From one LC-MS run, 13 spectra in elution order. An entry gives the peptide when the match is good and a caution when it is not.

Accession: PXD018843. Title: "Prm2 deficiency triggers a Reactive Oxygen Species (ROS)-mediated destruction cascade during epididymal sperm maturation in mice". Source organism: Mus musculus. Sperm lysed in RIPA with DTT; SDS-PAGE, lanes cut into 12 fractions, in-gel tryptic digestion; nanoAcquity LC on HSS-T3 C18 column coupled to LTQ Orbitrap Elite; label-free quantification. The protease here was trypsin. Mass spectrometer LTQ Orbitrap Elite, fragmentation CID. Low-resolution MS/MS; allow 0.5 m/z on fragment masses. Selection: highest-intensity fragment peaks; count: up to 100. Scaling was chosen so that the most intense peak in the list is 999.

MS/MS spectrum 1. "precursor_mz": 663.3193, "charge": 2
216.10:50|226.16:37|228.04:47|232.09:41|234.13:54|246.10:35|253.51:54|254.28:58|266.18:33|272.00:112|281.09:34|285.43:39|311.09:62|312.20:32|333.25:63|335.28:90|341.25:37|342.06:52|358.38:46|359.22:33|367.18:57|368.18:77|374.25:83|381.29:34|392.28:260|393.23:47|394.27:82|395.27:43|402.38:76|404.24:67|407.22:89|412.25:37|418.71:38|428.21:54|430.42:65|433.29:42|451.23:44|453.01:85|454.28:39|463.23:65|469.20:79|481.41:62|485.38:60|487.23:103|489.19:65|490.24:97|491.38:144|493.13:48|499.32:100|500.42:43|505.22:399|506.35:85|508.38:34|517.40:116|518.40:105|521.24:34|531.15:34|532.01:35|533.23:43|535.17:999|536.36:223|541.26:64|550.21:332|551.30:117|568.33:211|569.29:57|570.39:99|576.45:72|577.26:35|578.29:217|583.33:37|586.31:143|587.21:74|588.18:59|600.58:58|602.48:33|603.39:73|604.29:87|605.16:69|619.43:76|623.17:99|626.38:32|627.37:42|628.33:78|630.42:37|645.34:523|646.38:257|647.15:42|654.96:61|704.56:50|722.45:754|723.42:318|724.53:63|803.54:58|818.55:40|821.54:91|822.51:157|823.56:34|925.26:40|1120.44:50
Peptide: STTNTVGSSGTTGR
Chance of being right: 0.99
Other contenders: -
Modifications: none
Matched intensity: 27%
Peptide ends: one end was not made by the enzyme
Explained peaks:
333.25 y3 +TGR
491.38 y5 +GT
578.29 y6 +S
722.45 y8 +GS
821.54 y9 +V
404.24 b4
505.22 b5 +T
604.29 b6 +V
803.54 y9-H2O
453.01 y10-H2O^2
487.23 b5-H2O
586.31 b6-H2O
576.45 a6
506.35 b5 isotope
587.21 b6-H2O isotope
723.42 y8 isotope

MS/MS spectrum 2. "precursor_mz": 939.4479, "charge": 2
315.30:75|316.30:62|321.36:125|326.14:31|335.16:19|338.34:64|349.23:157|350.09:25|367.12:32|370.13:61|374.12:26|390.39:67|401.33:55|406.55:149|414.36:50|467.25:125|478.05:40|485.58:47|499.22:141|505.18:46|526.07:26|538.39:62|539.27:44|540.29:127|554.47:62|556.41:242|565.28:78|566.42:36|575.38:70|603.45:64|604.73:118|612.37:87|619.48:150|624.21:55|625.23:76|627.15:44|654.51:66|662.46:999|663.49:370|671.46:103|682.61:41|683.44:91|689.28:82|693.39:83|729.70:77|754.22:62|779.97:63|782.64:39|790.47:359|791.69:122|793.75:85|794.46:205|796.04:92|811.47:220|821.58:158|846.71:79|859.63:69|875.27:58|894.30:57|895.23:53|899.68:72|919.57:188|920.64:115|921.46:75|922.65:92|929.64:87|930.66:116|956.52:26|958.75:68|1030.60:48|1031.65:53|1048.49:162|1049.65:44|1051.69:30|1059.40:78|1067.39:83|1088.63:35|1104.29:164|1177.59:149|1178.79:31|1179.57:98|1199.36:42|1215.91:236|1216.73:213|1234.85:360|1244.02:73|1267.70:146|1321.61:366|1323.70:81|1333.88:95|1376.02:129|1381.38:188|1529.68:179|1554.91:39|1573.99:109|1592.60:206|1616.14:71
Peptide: ASKPTASGEEEKPSESSR as its M+1 isotope
Chance of being right: 0.99
Other contenders: -
Modifications: none
Matched intensity: 40%
Explained peaks:
349.23 y3 +SSR
565.28 y5 +SE
662.46 y6 +P
790.47 y7 +K
919.57 y8 +E
1048.49 y9 +E
1177.59 y10 +E
1234.85 y11 +G
1321.61 y12 +S
796.04 y15^2 +PTA
556.41 b6
1030.60 y9-H2O
467.25 b5-H2O
538.39 b6-H2O
683.44 b8-NH3
811.47 b9-H2O
350.09 y3 isotope
566.42 y5 isotope
663.49 y6 isotope
920.64 y8 isotope
1049.65 y9 isotope

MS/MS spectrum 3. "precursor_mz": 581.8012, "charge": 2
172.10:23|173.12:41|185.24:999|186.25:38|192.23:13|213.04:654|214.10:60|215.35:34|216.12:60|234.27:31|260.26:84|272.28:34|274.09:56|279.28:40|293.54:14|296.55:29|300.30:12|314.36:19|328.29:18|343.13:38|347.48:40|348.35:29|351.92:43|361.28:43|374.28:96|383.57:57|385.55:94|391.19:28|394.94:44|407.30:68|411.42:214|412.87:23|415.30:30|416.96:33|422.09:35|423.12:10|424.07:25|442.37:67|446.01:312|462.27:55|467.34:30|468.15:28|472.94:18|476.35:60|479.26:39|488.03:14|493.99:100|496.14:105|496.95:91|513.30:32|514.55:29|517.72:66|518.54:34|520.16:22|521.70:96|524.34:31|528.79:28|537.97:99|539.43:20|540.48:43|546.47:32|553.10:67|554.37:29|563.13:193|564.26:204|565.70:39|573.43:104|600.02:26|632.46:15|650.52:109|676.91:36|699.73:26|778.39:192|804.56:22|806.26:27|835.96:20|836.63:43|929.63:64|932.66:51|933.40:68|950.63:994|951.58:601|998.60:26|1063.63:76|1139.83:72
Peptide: VLN[+0.9840]GQSSELSK
Chance of being right: 0.95
Other contenders: -
Modifications: deamidation on N3
Matched intensity: 56%
Explained peaks:
234.27 y2 +SK
347.48 y3 +L
476.35 y4 +E
563.13 y5 +S
650.52 y6 +S
778.39 y7 +Q
950.63 y9 +N[+0.9840]G
1063.63 y10 +L
213.04 b2 +VL
328.29 b3 +N[+0.9840]
385.55 b4 +G
513.30 b5 +Q
929.63 b9
632.46 y6-H2O
496.14 b5-NH3
998.60 b10-H2O
185.24 a2
300.30 a3
951.58 y9 isotope

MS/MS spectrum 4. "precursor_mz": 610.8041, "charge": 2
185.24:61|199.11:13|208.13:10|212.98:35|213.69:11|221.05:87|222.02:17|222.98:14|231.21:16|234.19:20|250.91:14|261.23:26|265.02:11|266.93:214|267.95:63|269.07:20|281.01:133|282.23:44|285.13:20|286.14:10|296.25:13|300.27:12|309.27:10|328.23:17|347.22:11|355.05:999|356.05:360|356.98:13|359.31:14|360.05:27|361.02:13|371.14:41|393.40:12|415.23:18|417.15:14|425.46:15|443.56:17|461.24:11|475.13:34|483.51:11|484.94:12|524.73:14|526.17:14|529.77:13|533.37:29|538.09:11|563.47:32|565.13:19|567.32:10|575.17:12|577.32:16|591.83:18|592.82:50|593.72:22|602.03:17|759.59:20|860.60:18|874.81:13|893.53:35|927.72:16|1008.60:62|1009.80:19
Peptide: VLN[+0.9840]DQSSELSK
Chance of being right: 0.45
Other contenders: -
Explained peaks:
563.47 y5
893.53 y8 +DQS
1008.60 y9 +N[+0.9840]
185.24 a2
1009.80 y9 isotope

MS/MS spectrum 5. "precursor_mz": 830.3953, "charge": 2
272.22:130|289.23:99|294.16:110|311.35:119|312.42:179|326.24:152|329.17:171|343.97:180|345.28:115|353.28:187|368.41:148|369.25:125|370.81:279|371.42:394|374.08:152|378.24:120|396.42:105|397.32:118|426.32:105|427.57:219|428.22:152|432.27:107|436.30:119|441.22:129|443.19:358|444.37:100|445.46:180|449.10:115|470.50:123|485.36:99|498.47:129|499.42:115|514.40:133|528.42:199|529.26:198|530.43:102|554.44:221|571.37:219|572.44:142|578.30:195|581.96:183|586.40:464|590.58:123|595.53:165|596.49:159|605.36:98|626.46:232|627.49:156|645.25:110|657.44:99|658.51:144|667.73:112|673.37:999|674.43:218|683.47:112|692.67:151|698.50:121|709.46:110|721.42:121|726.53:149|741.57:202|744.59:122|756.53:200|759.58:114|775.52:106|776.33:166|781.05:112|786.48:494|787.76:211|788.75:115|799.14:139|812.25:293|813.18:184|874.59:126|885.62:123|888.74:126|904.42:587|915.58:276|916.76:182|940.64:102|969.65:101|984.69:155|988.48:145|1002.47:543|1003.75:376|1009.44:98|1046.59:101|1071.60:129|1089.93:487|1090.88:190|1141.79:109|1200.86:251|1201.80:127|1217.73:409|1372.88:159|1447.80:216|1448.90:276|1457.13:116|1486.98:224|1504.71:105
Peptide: VLN[+0.9840]DQSSELSSQHSK
Chance of being right: 0.85
Other contenders: -
Modifications: deamidation on N3
Matched intensity: 36%
Explained peaks:
371.42 y3 +HSK
586.40 y5 +SQ
673.37 y6 +S
786.48 y7 +L
915.58 y8 +E
1002.47 y9 +S
1089.93 y10 +S
1217.73 y11 +Q
1447.80 y13 +N[+0.9840]D
781.05 y14^2 +L
443.19 b4
571.37 b5 +Q
658.51 b6 +S
874.59 b8 +SE
353.28 y3-H2O
311.35 b3-NH3
426.32 b4-NH3
554.44 b5-NH3
969.65 b9-H2O
444.37 b4 isotope
674.43 y6 isotope
916.76 y8 isotope
1090.88 y10 isotope

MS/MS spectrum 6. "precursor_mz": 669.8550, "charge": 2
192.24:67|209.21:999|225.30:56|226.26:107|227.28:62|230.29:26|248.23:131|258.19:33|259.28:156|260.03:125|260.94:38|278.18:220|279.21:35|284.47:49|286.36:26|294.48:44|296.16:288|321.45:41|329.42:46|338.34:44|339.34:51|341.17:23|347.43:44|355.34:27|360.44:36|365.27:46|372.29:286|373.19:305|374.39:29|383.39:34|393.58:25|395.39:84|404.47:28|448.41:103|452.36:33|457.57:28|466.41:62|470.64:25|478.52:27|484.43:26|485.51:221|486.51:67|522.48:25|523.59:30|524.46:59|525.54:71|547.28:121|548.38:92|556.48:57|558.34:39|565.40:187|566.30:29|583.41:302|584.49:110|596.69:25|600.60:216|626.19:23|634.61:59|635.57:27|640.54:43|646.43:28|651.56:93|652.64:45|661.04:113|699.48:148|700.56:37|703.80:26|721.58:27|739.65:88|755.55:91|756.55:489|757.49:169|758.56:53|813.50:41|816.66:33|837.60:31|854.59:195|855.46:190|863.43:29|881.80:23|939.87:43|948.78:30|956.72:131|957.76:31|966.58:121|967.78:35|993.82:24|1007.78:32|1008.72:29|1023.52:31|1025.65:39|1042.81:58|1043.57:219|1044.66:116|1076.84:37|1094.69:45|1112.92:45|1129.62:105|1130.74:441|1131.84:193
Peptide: AHSSTVGVN[+0.9840]LPQK
Chance of being right: 0.55
Other contenders: AHSSTVGVNLPQ[+0.9840]K (prob. 0.40)
The fragments leave the site open.
Explained peaks, taking the likeliest candidate:
372.29 y3 +PQK
485.51 y4 +L
600.60 y5 +N[+0.9840]
699.48 y6 +V
756.55 y7 +G
956.72 y9 +TV
1043.57 y10 +S
1130.74 y11 +S
209.21 b2 +AH
296.16 b3 +S
383.39 b4 +S
583.41 b6 +TV
640.54 b7 +G
854.59 b9 +VN[+0.9840]
1025.65 y10-H2O
278.18 b3-H2O
365.27 b4-H2O
466.41 b5-H2O
565.40 b6-H2O
739.65 b8 or y7-NH3
661.04 precursor-H2O^2
486.51 y4 isotope
566.30 b6-H2O isotope
584.49 b6 isotope
700.56 y6 isotope
757.49 y7 isotope
957.76 y9 isotope
1044.66 y10 isotope
1131.84 y11 isotope

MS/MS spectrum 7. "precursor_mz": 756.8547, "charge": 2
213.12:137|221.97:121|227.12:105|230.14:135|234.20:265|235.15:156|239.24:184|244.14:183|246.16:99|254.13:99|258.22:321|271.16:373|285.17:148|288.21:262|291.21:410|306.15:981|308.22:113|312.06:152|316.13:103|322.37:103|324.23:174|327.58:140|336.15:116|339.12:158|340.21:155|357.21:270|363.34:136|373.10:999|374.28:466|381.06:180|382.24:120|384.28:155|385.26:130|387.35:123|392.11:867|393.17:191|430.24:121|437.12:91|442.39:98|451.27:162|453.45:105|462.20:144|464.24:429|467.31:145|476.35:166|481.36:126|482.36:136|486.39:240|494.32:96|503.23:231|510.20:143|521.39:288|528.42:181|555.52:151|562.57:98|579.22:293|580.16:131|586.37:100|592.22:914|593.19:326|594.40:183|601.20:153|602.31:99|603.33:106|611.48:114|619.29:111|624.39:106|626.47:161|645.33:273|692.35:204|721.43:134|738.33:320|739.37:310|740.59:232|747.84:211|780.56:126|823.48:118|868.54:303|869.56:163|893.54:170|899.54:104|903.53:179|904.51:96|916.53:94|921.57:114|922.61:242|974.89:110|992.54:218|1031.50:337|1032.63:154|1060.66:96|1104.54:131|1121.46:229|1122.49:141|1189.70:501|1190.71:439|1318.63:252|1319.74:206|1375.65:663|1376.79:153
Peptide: HGQ[+0.9840]GTYLYAETGSK
Chance of being right: 0.98
Other contenders: -
Modifications: deamidation on Q3
Matched intensity: 46%
Explained peaks:
234.20 y2 +SK
291.21 y3 +G
392.11 y4 +T
521.39 y5 +E
592.22 y6 +A
868.54 y8 +LY
1031.50 y9 +Y
1189.70 y11 +GT
1318.63 y12 +Q[+0.9840]
1375.65 y13 +G
324.23 b3 +HGQ[+0.9840]
381.06 b4 +G
482.36 b5 +T
645.33 b6 +Y
992.54 b9 +LYA
1121.46 b10 +E
738.33 y7-NH3
306.15 b3-H2O
464.24 b5-H2O
903.53 b8-H2O
1104.54 b10-NH3
747.84 precursor-H2O^2
393.17 y4 isotope
593.19 y6 isotope
869.56 y8 isotope
904.51 b8-H2O isotope
1032.63 y9 isotope
1122.49 b10 isotope
1190.71 y11 isotope
1319.74 y12 isotope
1376.79 y13 isotope

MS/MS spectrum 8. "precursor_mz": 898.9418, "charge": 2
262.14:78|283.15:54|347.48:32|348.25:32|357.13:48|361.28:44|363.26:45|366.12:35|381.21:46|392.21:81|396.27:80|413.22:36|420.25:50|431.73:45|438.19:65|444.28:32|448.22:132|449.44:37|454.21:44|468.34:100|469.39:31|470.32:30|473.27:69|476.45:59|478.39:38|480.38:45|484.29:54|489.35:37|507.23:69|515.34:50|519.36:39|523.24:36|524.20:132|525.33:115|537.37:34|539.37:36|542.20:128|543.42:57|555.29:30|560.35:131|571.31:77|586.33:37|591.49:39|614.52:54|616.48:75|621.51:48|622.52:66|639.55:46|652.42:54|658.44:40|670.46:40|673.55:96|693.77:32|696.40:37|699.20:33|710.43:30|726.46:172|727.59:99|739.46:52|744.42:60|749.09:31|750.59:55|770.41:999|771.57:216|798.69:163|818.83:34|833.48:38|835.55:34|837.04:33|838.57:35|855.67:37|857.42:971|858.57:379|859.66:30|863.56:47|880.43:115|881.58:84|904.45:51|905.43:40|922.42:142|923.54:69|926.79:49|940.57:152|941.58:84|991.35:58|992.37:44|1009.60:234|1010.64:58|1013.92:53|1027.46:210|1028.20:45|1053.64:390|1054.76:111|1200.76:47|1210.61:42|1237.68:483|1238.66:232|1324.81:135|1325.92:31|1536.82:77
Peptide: ATN[+0.9840]GQSPSPVSPGPASVSR
Chance of being right: 0.85
Other contenders: ATNGQ[+0.9840]SPSPVSPGPASVSR (prob. 0.10)
The fragments leave the site open.
Modifications: deamidation on N3
Matched intensity: 62%
Explained peaks, taking the likeliest candidate:
262.14 y2 +SR
361.28 y3 +V
448.22 y4 +S
519.36 y5 +A
616.48 y6 +P
673.55 y7 +G
770.41 y8 +P
857.42 y9 +S
1053.64 y11 +PV
1237.68 y13 +PS
1324.81 y14 +S
473.27 b5
560.35 b6 +S
744.42 b8 +PS
940.57 b10 +PV
1027.46 b11 +S
542.20 b6-H2O
726.46 b8-H2O
922.42 b10-H2O
1009.60 b11-H2O
727.59 b8-H2O isotope
771.57 y8 isotope
858.57 y9 isotope
941.58 b10 isotope
1010.64 b11-H2O isotope
1054.76 y11 isotope
1238.66 y13 isotope
1325.92 y14 isotope

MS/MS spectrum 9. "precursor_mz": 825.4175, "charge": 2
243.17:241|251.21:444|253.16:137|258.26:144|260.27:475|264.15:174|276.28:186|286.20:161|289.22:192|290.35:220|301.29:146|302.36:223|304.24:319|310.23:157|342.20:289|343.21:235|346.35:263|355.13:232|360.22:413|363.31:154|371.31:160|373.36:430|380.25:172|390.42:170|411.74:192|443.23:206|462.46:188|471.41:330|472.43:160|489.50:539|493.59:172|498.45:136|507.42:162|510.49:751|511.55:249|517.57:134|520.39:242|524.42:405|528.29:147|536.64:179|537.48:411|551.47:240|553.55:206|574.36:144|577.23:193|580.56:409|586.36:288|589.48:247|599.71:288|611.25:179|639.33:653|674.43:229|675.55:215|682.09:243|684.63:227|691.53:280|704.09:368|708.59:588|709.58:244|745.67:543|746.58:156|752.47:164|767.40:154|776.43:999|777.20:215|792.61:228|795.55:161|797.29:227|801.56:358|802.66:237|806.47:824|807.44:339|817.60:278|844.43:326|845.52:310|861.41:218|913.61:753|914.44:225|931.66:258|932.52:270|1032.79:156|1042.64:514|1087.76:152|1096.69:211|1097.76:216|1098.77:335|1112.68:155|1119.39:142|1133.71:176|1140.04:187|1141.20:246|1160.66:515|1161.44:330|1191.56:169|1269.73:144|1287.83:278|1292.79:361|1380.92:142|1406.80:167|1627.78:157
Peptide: SLTSAERVS[+79.9663]EHILK
Chance of being right: 0.85
Other contenders: -
Modifications: phosphorylation on S9
Matched intensity: 34%
Explained peaks:
260.27 y2 +LK
373.36 y3 +I
510.49 y4 +H
639.33 y5 +E
806.47 y6 +S[+79.9663]
302.36 b3 +SLT
589.48 b6 +SAE
745.67 b7 +R
844.43 b8 +V
243.17 y2-NH3
708.59 y6-H3PO4
371.31 b4-H2O
913.61 b9-H3PO4
1042.64 b10-H3PO4
1292.79 b12-H3PO4
776.43 precursor-H3PO4^2
511.55 y4 isotope
709.58 y6-H3PO4 isotope
746.58 b7 isotope
807.44 y6 isotope
914.44 b9-H3PO4 isotope

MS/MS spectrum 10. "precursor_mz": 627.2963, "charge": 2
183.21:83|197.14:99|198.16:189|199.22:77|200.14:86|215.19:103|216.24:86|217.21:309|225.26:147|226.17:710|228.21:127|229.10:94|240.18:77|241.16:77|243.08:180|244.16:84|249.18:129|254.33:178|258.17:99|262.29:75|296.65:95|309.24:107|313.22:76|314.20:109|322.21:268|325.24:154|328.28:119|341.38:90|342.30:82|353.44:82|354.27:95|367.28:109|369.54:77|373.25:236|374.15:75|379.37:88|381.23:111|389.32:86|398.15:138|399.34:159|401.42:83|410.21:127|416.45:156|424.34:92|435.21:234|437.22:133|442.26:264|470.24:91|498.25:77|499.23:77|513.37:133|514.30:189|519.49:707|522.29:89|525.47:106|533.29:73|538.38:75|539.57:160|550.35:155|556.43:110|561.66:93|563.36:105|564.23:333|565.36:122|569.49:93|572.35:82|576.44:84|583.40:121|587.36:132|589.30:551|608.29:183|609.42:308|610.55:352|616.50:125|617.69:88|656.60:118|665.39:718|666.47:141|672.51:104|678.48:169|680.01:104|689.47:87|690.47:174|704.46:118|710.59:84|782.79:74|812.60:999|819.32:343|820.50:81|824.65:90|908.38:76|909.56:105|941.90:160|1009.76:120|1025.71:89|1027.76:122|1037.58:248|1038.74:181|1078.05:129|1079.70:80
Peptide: TDPQFTELM[+15.9949]R
Chance of being right: 0.99
Other contenders: -
Modifications: oxidation on M9
Matched intensity: 37%
Peptide ends: one end was not made by the enzyme
Explained peaks:
322.21 y2 +M[+15.9949]R
435.21 y3 +L
564.23 y4 +E
665.39 y5 +T
812.60 y6 +F
1037.58 y8 +PQ
519.49 y8^2
217.21 b2 +TD
314.20 b3 +P
442.26 b4 +Q
589.30 b5 +F
690.47 b6 +T
819.32 b7 +E
424.34 b4-H2O
572.35 b5-NH3
565.36 y4 isotope
666.47 y5 isotope
820.50 b7 isotope
1038.74 y8 isotope

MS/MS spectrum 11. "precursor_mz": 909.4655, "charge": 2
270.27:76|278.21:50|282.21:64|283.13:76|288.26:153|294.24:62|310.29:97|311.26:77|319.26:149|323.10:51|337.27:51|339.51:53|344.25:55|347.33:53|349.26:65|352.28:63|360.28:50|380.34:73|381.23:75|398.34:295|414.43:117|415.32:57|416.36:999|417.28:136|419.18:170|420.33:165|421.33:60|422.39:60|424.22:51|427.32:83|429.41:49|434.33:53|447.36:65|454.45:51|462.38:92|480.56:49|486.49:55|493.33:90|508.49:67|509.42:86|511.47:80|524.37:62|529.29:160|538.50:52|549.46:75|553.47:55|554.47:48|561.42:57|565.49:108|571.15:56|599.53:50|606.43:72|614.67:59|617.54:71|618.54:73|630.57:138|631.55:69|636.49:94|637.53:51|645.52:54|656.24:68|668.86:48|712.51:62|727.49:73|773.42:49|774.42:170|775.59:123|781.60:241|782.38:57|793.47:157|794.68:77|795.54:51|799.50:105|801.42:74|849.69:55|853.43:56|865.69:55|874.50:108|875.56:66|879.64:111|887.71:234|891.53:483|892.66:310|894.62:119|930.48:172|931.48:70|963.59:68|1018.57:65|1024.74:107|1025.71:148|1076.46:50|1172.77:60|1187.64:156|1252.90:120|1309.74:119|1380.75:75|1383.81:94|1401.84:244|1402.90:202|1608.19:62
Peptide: IPAPEHEIHYTLPDGK as its M+1 isotope
Chance of being right: 0.99
Other contenders: -
Modifications: none
Matched intensity: 37%
Explained peaks:
319.26 y3 +DGK
416.36 y4 +P
529.29 y5 +L
630.57 y6 +T
793.47 y7 +Y
930.48 y8 +H
1172.77 y10 +EI
1309.74 y11 +H
282.21 b3 +IPA
508.49 b5 +PE
645.52 b6 +H
774.42 b7 +E
1024.74 b9 +IH
1187.64 b10 +Y
1401.84 b12 +TL
398.34 y4-H2O
511.47 y5-H2O
1025.71 y9-H2O
1383.81 b12-H2O
417.28 y4 isotope
631.55 y6 isotope
931.48 y8 isotope
1402.90 b12 isotope

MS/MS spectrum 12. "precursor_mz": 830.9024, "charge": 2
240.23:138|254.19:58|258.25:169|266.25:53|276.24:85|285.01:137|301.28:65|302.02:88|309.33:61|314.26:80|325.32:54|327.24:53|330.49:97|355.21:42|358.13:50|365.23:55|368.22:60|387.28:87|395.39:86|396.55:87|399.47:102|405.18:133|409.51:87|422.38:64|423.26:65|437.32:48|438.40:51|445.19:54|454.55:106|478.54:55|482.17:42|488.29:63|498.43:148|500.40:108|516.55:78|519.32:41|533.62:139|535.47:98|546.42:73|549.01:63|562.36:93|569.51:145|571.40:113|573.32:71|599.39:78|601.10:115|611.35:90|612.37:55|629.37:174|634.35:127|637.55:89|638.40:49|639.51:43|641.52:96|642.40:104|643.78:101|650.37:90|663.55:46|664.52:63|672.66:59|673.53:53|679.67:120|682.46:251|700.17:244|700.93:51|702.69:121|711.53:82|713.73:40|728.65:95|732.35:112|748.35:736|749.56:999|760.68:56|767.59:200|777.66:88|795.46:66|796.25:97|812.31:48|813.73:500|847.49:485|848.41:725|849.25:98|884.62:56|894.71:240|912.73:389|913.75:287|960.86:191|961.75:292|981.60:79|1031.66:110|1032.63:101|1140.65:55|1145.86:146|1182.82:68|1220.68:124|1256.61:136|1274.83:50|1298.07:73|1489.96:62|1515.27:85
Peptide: GLTDELALVDNN[+0.9840]EEK
Chance of being right: 0.60
Other contenders: GLTDELALVDN[+0.9840]NEEK (prob. 0.35)
The fragments leave the site open.
Explained peaks, taking the likeliest candidate:
276.24 y2 +EK
405.18 y3 +E
634.35 y5 +NN[+0.9840]
749.56 y6 +D
848.41 y7 +V
961.75 y8 +L
1145.86 y10 +LA
573.32 y10^2
1274.83 y11 +E
387.28 b4
629.37 b6 +EL
813.73 b8 +AL
912.73 b9 +V
1256.61 b12 +DNN[+0.9840]
258.25 y2-H2O
732.35 y6-NH3
254.19 b3-H2O
498.43 b5-H2O
611.35 b6-H2O
682.46 b7-H2O
795.46 b8-H2O
894.71 b9-H2O
488.29 a5
884.62 a9
849.25 y7 isotope
913.75 b9 isotope

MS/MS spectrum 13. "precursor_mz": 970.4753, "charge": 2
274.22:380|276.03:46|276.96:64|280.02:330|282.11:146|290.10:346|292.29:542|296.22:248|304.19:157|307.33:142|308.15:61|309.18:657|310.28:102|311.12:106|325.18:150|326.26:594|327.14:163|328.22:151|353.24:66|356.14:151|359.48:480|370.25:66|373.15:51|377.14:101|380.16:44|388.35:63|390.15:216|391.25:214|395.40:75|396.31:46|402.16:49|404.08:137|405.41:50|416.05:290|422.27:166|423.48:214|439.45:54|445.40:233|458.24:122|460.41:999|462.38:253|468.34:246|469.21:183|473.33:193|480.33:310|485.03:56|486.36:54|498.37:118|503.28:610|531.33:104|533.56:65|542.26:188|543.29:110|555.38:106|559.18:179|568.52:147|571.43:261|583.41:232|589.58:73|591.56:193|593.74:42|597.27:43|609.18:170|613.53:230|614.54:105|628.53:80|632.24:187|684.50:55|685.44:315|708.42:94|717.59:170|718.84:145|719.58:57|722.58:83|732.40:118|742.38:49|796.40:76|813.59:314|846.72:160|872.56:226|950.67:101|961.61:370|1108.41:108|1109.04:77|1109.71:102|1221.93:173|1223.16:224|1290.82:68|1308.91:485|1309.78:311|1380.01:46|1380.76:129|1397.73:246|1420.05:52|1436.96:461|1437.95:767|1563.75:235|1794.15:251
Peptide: NM[+15.9949]QIGASLFDEEGATIVK as its M+1 isotope
Chance of being right: 0.75
Other contenders: N[+0.9840]M[+15.9949]QIGASLFDEEGATIVK (prob. 0.05)
Either deamidation, or the instrument picked a heavier isotope.
Explained peaks, taking the likeliest candidate:
359.48 y3 +IVK
460.41 y4 +T
531.33 y5 +A
717.59 y7 +EG
846.72 y8 +E
961.61 y9 +D
1221.93 y11 +LF
1308.91 y12 +S
1380.01 y13 +A
1436.96 y14 +G
390.15 b3 +NM[+15.9949]Q
503.28 b4 +I
571.43 y6-NH3
1290.82 y12-H2O
1420.05 y14-NH3
373.15 b3-NH3
486.36 b4-NH3
542.26 b5-H2O
613.53 b6-H2O
813.59 b8-H2O
1563.75 b15-NH3
950.67 a9
1380.76 a13
1309.78 y12 isotope